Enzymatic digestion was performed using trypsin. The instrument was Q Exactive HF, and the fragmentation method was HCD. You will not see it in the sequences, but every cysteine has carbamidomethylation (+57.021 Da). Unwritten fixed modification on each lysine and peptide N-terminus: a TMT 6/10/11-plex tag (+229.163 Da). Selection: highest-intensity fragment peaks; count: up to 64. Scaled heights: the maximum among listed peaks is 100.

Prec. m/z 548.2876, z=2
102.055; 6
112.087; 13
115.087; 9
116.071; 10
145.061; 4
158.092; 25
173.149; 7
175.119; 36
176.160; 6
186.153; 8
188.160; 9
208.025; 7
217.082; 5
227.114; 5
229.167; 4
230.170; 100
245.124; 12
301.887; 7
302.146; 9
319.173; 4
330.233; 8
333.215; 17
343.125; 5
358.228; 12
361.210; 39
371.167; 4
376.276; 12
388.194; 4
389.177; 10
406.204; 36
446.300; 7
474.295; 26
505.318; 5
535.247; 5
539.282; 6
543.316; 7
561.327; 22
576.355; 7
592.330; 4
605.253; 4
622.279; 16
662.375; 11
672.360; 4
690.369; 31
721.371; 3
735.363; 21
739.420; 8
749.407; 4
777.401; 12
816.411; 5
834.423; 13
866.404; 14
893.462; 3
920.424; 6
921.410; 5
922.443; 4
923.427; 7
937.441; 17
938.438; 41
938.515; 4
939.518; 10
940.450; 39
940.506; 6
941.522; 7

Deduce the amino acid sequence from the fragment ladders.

The neutral mass is 1094.561 Da for the 2+ precursor at m/z 548.2876.

y series (read from the C-terminus; start 19.018, water plus a proton):
y1 175.119: +156.101 = R
y3 319.173: +144.054 = maybe G + S; order not shown
y4 406.204: +87.031 = S
y5 535.247: +129.043 = E
y6 622.279: +87.032 = S
y7 735.363: +113.084 = L/I
From the last y ion up to MH+: 360.20 = M with the terminal +229.16

From the N-terminus, the b series, with one proton (1.007) as its origin:
b1 361.210: +360.203 = M with the terminal +229.16
b2 474.295: +113.085 = L/I
b3 561.327: +87.032 = S
b4 690.369: +129.042 = E
b5 777.401: +87.032 = S
b6 834.423: +57.022 = G
From the end of the b ladder to the whole peptide (MH+, less water): 243.13 = maybe R + S; order not shown

Given the precursor mass, the b ion at 834.423 and the y ion at 175.119 break bonds that are 87.03 apart: S

The peptide that matches is MISESGSR, with a calculated mass of 1094.559 Da. Note that the steps do not separate L from I.

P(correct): 0.99
Explained peaks:
- y1 +R, 175.119
- y3 +GS, 319.173
- y4 +S, 406.204
- y5 +E, 535.247
- y6 +S, 622.279
- y7 +I, 735.363
- b1 +M, 361.210
- b2 +I, 474.295
- b3 +S, 561.327
- b4 +E, 690.369
- b5 +S, 777.401
- b6 +G, 834.423
- y1-NH3, 158.092
- y2-NH3, 245.124
- y3-NH3, 302.146
- y4-H2O, 388.194
- y4-NH3, 389.177
- y6-NH3, 605.253
- b3-H2O, 543.316
- b4-H2O, 672.360
- b6-H2O, 816.411
- a1, 333.215
- a2, 446.300
- a4, 662.375
- a5, 749.407
- precursor-H2O++, 539.282
- int(SG), 145.061
- int(SE), 217.082
- immonium E, 102.055
- immonium R-NH3, 112.087
- tag ion, 230.170